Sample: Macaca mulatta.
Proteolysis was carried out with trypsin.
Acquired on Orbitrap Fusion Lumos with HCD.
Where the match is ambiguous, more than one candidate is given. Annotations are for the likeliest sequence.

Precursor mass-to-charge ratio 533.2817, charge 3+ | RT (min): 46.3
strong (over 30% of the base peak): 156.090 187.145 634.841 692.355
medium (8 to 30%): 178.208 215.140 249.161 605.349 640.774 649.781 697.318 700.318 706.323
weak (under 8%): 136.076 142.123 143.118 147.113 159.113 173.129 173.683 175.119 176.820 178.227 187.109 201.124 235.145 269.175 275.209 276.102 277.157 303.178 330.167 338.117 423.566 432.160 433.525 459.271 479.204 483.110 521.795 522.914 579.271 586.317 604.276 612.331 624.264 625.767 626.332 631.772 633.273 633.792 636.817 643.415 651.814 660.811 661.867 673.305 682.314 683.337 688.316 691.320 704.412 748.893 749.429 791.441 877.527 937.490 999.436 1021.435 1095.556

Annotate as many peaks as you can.
175.119 -> y1, 187.145 -> a2, 215.140 -> b2, 303.178 -> y2, 330.167 -> b3, 423.566 -> y11^3, 459.271 -> y4, 521.795 -> y9^2, 586.317 -> y10^2, 626.332 -> y11-17^2, 634.841 -> y11^2, 692.355 -> y12^2, 748.893 -> y13^2

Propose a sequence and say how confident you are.
TLDPERLGQEGVQR
Assignment confidence: 0.99